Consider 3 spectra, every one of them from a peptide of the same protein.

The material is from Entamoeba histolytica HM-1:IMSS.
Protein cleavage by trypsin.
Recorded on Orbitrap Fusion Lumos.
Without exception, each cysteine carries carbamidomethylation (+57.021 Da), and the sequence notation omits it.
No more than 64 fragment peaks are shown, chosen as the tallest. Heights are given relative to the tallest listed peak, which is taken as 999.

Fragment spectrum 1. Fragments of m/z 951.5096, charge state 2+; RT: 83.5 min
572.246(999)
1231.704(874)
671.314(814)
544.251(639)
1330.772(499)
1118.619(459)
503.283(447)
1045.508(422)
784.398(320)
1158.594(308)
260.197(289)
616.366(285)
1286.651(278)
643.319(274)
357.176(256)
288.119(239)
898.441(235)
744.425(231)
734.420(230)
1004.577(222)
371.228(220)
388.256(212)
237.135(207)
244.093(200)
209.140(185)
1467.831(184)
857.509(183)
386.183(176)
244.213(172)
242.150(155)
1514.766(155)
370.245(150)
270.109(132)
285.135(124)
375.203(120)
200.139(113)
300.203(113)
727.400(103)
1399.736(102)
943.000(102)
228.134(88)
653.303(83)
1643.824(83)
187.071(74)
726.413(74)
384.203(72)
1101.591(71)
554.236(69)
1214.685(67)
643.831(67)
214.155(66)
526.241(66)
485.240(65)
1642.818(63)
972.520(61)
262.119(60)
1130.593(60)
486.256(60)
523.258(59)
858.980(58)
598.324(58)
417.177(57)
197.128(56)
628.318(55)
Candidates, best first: {"ADTFHVLNFLQIDQLK": "99%"}
Identified fragments:
m/z 187.07: b2
m/z 200.14: int(LN-CO)
m/z 209.14: int(HV-CO)
m/z 214.16: int(LQ-CO)
m/z 228.13: int(LN)
m/z 237.14: int(HV)
m/z 242.15: int(LQ)
m/z 244.09: int(DQ)
m/z 260.20: y2
m/z 262.12: int(NF)
m/z 270.11: b3-H2O
m/z 285.14: int(FH)
m/z 288.12: b3
m/z 357.18: int(QID)
m/z 370.25: y3-H2O
m/z 371.23: y3-NH3
m/z 375.20: int(LNF)
m/z 384.20: int(FHV)
m/z 386.18: int(TFH)
m/z 388.26: y3
m/z 417.18: b4-H2O
m/z 486.26: y4-NH3
m/z 503.28: y4
m/z 523.26: b9++
m/z 544.25: a5
m/z 554.24: b5-H2O
m/z 572.25: b5
m/z 616.37: y5
m/z 643.32: a6
m/z 643.83: b11++
m/z 653.30: b6-H2O
m/z 671.31: b6
m/z 726.41: y6-H2O
m/z 727.40: y6-NH3
m/z 734.42: y12++
m/z 744.43: y6
m/z 784.40: b7
m/z 857.51: y7
m/z 898.44: b8
m/z 943.00: precursor-NH3++
m/z 1004.58: y8
m/z 1045.51: b9
m/z 1101.59: y9-NH3
m/z 1118.62: y9
m/z 1130.59: a10
m/z 1158.59: b10
m/z 1214.69: y10-NH3
m/z 1231.70: y10
m/z 1286.65: b11
m/z 1330.77: y11
m/z 1399.74: b12
m/z 1467.83: y12
m/z 1514.77: b13
m/z 1642.82: b14
m/z 1643.82: b14 isotope

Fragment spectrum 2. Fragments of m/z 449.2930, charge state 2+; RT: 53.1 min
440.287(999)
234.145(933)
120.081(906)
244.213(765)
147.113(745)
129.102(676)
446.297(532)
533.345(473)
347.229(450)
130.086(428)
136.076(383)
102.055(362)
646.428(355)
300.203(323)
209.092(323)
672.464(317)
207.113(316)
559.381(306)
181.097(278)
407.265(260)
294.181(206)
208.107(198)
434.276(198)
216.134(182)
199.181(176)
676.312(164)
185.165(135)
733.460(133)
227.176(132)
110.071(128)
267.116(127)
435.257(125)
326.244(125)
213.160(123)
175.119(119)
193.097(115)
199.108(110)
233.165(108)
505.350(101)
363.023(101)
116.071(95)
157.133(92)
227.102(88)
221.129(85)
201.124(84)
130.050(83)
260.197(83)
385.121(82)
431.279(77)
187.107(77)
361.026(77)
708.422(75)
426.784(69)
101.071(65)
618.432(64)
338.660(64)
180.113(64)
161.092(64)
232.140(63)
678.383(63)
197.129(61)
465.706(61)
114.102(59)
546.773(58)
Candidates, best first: {"QPLLVISK": "99%"}
Identified fragments:
m/z 101.07: a1
m/z 129.10: y1-H2O
m/z 130.09: y1-NH3
m/z 147.11: y1
m/z 185.17: int(LV-CO)
m/z 199.18: int(LL-CO)
m/z 201.12: int(IS)
m/z 208.11: b2-H2O
m/z 209.09: b2-NH3
m/z 213.16: int(LV)
m/z 216.13: y2-H2O
m/z 227.18: int(LL)
m/z 234.15: y2
m/z 326.24: int(LLV)
m/z 347.23: y3
m/z 434.28: b4-H2O
m/z 435.26: b4-NH3
m/z 440.29: precursor-H2O++
m/z 446.30: y4
m/z 533.35: b5-H2O
m/z 559.38: y5
m/z 646.43: b6-H2O
m/z 672.46: y6
m/z 733.46: b7-H2O

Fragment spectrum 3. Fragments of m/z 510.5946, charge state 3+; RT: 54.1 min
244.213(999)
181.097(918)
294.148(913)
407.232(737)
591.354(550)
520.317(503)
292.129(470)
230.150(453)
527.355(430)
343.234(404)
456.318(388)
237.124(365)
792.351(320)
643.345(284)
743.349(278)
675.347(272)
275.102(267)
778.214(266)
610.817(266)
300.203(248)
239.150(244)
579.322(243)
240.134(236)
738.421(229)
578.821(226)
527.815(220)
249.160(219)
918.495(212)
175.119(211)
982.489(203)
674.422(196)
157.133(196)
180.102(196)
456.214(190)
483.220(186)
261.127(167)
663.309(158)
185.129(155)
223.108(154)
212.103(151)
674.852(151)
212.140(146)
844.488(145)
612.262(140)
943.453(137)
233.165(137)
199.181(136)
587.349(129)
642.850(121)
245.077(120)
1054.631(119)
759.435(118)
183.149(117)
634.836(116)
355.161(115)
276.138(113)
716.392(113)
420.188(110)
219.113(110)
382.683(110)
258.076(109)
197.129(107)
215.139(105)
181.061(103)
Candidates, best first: {"YQQKDEFALLM(+15.99)K": "99%"}
Identified fragments:
m/z 230.15: y2-CH4SO
m/z 275.10: b2-NH3
m/z 276.14: y2-H2O
m/z 292.13: b2
m/z 294.15: y2
m/z 343.23: y3-CH4SO
m/z 407.23: y3
m/z 420.19: b3
m/z 456.32: y4-CH4SO
m/z 520.32: y4
m/z 527.36: y5-CH4SO
m/z 591.35: y5
m/z 610.82: y10-H2O++
m/z 663.31: b5
m/z 674.42: y6-CH4SO
m/z 674.85: y11-H2O++
m/z 675.35: y11-NH3++
m/z 738.42: y6
m/z 792.35: b6
m/z 918.50: y8-CH4SO
m/z 982.49: y8

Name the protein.
Uncharacterized protein (EHI_086380, C4M8Y6).

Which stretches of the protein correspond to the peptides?
YQQKDEFALLMK (7-18), ADTFHVLNFLQIDQLK (21-36), QPLLVISK (104-111).

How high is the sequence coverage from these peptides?
The coverage comes to 36 of 309 residues, or 12%.